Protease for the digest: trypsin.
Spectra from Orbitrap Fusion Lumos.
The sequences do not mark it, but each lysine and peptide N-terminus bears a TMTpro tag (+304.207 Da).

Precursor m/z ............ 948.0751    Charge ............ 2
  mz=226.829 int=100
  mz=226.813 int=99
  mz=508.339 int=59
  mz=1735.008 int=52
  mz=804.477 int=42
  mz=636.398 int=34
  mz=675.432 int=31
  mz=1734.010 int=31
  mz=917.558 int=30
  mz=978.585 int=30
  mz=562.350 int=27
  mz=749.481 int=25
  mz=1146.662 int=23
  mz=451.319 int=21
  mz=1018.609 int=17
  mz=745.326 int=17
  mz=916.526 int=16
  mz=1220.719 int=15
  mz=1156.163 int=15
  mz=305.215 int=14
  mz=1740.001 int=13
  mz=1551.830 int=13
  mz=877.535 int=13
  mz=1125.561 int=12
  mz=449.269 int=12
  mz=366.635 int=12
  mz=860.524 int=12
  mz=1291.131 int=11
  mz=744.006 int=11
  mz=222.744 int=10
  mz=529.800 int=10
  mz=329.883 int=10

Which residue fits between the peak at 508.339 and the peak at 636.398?
Gap 128.059: glutamine (Q), residue mass 128.059.

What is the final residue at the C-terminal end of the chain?
The residue is lysine (K).

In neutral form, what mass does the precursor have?
Take the m/z, subtract 1.00728, multiply what remains by 2, and you get 1894.136 Da.

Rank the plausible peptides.
SGLLEITQLQGK
ID confidence: 99%

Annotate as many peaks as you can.
* 451.319 = y1 +K
* 508.339 = y2 +G
* 636.398 = y3 +Q
* 749.481 = y4 +L
* 877.535 = y5 +Q
* 978.585 = y6 +T
* 1220.719 = y8 +EI
* 449.269 = b2 +SG
* 562.350 = b3 +L
* 675.432 = b4 +L
* 804.477 = b5 +E
* 917.558 = b6 +I
* 1018.609 = b7 +T
* 1146.662 = b8 +Q
* 305.215 = intact tag